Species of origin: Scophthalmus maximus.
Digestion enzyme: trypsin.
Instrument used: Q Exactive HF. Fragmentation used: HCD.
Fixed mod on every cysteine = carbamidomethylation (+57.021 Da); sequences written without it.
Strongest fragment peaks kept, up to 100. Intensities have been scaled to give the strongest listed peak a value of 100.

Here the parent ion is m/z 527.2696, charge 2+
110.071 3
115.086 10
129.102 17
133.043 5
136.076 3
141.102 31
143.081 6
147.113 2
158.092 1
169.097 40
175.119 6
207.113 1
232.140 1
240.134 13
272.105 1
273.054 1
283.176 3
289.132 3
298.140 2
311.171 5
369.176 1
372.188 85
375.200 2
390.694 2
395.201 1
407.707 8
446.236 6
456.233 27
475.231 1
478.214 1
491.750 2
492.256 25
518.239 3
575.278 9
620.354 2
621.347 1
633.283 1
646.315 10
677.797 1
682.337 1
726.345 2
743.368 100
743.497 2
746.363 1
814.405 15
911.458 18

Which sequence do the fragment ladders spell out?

Given a precursor m/z of 527.2696 and a charge of 2+, the neutral mass equals 1052.525 Da.

y-ion ladder, read starting at the C-terminus, from H2O plus a proton (19.018):
y1 175.119: +156.101 = R
y3 375.200: +200.081 = perhaps A + E (order unknown)
y4 446.236: +71.036 = A
y5 575.278: +129.042 = E
y6 646.315: +71.037 = A
y7 743.368: +97.053 = P
y8 814.405: +71.037 = A
y9 911.458: +97.053 = P
Step from the final y ion to the whole peptide (MH+): 142.07 = possibly A + A

b ions: N-terminus first, starting mass one proton (1.007):
b2 143.081: +142.074 = possibly A + A
b3 240.134: +97.053 = P
b4 311.171: +71.037 = A

Partial sequence: {142.074}PAPAEA{200.081}R.

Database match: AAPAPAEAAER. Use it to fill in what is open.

142.074: AA, 142.074 by calculation
200.081: AE, 200.080 by calculation
Whole peptide: calculated 1052.525 Da, measured 1052.525.

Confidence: near certain, 99%
Peak assignments: 115.086 a2, 141.102 int AP-CO, 143.081 b2, 158.092 y1-NH3, 169.097 int AP, 175.119 y1, 240.134 b3, 283.176 a4, 298.140 int PAE, 311.171 b4, 369.176 int APAE, 372.188 y7 2+, 375.200 y3, 407.707 y8 2+, 446.236 y4, 456.233 y9 2+, 491.750 y10 2+, 575.278 y5, 646.315 y6, 726.345 y7-NH3, 743.368 y7, 814.405 y8, 911.458 y9